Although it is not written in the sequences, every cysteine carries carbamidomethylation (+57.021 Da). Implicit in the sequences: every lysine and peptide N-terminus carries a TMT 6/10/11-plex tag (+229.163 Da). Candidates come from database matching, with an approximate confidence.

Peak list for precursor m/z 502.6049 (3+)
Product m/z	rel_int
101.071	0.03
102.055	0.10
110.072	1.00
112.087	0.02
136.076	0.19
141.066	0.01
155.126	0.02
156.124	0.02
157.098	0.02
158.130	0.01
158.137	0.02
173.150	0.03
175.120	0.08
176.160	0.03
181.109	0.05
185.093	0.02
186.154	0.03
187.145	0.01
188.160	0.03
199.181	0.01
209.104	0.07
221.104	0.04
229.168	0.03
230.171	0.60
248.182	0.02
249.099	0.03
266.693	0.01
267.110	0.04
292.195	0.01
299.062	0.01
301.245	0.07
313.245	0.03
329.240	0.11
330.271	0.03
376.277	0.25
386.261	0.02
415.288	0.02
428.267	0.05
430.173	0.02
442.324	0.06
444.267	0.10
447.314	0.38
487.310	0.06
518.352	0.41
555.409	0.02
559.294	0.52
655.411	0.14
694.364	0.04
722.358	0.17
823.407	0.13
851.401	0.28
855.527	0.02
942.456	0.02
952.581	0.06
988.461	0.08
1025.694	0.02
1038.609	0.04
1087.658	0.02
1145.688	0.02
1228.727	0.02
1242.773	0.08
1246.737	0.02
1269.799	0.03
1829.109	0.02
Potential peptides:
* VDDYEHAAK - very high, 99%
Molecular formula: C61[13C]8H106N14[15N]2O21; Monoisotopic mass: 1504.7928 Da; Mass error: +0.1 ppm; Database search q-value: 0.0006; Protein match: mRNA cap guanine-N(7) methyltransferase (RNMT, O43148); Protein positions: 434-442; Species: Homo sapiens; Order taken from the database: none
Annotation: [(376.277, "y1"), (447.314, "y2"), (518.352, "y3"), (655.411, "y4"), (329.240, "b1"), (444.267, "b2"), (559.294, "b3"), (722.358, "b4"), (851.401, "b5"), (988.461, "b6"), (301.245, "a1"), (694.364, "a4"), (823.407, "a5"), (181.109, "internal-HA-CO"), (209.104, "internal-HA"), (249.099, "internal-EH-H2O"), (267.110, "internal-EH"), (430.173, "internal-YEH"), (102.055, "imm E"), (110.072, "imm H"), (136.076, "imm Y"), (230.171, "intact tag")]

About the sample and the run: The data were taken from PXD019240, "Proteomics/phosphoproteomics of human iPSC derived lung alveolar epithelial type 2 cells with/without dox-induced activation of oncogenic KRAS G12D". Origin (species): Homo sapiens. The sample: strain: iPSC line with NKX2-1 GFP and SFTPC tdTomato reporters; material: iPSC-derived alveolar epithelial type 2 cells; genotype: doxycycline-inducible KRAS G12D in AAVS1; extract: whole proteome; tmt mix: doxycycline vs vehicle. Digestion enzyme: trypsin. Measurements were performed with Q Exactive HF-X as the instrument. These are deconvoluted peaks, so an ion of higher charge, the precursor included, can appear at its 1+ m/z.